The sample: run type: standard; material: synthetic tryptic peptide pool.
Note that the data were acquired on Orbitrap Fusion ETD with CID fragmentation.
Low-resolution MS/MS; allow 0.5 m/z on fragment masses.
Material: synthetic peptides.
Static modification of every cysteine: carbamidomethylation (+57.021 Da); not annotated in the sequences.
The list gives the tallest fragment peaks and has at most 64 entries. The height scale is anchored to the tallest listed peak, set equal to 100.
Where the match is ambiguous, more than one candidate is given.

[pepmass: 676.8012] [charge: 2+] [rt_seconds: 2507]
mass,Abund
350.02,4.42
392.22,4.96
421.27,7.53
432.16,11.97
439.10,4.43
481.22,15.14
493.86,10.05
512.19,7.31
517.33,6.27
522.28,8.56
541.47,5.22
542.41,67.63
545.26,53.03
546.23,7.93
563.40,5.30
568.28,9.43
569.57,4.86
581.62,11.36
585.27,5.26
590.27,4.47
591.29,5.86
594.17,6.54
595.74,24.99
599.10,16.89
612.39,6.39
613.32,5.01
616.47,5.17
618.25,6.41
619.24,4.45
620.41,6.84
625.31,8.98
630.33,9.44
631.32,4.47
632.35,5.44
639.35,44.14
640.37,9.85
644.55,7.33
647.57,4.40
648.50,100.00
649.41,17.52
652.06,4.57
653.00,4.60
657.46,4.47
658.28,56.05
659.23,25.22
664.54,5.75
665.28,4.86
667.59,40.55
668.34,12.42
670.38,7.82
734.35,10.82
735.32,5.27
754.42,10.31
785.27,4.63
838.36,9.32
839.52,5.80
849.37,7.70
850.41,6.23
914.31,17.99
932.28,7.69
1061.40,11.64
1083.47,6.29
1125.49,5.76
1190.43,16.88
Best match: GHLIFDACFESG
Conf.: almost certain, 99%
Modifications: only the fixed ones
Calculated monoisotopic mass: 1351.5867 Da
Mass error: +0.9 ppm
Bond coverage: 7 of 11
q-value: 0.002
Order not shown by the fragments: H2-I4, D6-A7, S11-G12
Labelled peaks: y4 = 439.10; y5 = 599.10; y7 = 785.27; y8 = 932.28; y11++ = 648.50; b4 = 421.27; b5 = 568.28; b7 = 754.42; b8 = 914.31; b9 = 1061.40; b10 = 1190.43; b10++ = 595.74; y6-H2O = 652.06; b6-H2O = 665.28; b11++ or y11-H2O++ = 639.35; parent-H2O++ = 667.59